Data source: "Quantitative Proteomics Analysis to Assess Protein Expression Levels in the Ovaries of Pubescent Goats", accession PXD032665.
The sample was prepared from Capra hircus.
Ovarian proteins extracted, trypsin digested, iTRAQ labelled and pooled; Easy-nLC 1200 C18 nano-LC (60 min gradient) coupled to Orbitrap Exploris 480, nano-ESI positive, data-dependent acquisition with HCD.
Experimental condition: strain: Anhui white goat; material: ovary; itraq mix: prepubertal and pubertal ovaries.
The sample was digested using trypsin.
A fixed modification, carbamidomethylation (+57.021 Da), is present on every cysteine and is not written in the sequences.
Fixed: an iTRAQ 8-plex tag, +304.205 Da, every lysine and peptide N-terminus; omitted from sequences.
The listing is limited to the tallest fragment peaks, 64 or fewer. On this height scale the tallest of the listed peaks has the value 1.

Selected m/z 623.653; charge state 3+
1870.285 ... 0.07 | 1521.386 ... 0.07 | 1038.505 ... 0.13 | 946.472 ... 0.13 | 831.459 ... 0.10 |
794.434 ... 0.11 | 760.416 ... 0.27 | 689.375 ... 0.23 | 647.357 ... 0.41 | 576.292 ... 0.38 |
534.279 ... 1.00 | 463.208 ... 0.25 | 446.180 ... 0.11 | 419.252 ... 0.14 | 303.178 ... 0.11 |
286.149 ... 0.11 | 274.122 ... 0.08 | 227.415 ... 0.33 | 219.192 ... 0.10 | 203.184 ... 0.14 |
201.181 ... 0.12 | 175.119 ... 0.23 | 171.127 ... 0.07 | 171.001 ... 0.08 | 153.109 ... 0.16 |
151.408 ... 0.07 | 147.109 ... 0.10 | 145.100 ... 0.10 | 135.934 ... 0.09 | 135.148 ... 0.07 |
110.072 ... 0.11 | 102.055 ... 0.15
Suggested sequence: NDIFEDAAILCQR, probability 99%
PTMs: only the fixed ones
Elemental formula: C73[13C]7H129N22[15N]O26S
Theoretical neutral mass: 1867.9405 Da
Intensity explained: 70%
Cleavages seen: 12 of 12
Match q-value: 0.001
Neutral mass: 1867.937 Da
Order not fixed by the main ion series: none
Fragment assignments:
y1 +R 175.119
y2 +Q 303.178
y3 +C 463.208
y4 +L 576.292
y5 +I 689.375
y6 +A 760.416
y7 +A 831.459
y8 +D 946.472
b1 +N 419.252
b2 +D 534.279
b3 +I 647.357
b4 +F 794.434
b6 +ED 1038.505
y2-NH3 286.149
y3-NH3 446.180
int. LC 274.122
immonium E 102.055